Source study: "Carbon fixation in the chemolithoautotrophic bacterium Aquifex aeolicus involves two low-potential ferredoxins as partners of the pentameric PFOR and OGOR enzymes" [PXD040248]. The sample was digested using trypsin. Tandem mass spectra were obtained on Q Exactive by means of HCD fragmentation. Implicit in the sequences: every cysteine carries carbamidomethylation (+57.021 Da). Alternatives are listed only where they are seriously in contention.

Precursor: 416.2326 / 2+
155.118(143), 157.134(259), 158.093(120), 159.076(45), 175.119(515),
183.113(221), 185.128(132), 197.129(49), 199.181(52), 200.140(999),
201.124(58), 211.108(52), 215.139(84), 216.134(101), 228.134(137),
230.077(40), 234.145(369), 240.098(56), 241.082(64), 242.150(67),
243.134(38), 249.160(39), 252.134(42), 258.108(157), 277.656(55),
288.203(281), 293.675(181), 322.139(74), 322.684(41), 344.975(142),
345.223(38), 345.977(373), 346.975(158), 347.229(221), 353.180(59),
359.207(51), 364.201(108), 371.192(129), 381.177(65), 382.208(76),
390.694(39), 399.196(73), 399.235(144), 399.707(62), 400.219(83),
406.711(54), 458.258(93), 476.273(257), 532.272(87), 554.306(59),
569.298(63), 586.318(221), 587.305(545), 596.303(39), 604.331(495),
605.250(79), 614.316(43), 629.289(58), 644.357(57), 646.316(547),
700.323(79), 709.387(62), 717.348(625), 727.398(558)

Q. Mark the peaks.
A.
234.15,y2 +SK
347.23,y3 +I
476.27,y4 +E
604.33,y5 +Q
359.21,y6^2 +L
228.13,b2 +NL
216.13,y2-18
458.26,y4-18
586.32,y5-18
587.31,y5-17
211.11,b2-17
200.14,a2
353.18,internal LQE-18
371.19,internal LQE

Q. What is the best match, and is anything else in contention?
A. {"NLQEISK": 0.99}